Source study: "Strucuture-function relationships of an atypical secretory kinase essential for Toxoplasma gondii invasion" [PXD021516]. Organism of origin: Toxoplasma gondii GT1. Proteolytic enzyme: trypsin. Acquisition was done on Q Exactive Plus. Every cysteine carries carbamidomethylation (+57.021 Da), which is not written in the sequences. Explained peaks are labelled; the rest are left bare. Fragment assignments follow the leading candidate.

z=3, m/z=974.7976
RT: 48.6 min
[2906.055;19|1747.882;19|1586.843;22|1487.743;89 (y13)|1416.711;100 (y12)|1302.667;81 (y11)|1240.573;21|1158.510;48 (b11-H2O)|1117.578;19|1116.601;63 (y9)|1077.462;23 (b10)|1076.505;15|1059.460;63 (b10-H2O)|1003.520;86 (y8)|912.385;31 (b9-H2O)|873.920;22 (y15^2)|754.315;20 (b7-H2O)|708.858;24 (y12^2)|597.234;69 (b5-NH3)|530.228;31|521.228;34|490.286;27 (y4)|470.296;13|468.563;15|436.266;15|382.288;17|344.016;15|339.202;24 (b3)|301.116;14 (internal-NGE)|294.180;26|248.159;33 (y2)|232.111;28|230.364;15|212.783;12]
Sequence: QPLCDASGTFVCVANGEIYNHVELTK (prob. 90%)
Mass error: +0.7 ppm
Bonds covered: 10 of 25
From protein: asparagine synthase (glutamine-hydrolyzing) (TGGT1_253430, A0A125YQ67)
Organism: Toxoplasma gondii
Measured neutral mass: 2921.371 Da
Order not fixed by the main ion series: Q1-L3, C4-F10, C12-V13, G16-E17, Y19-V22, E23-L24, T25-K26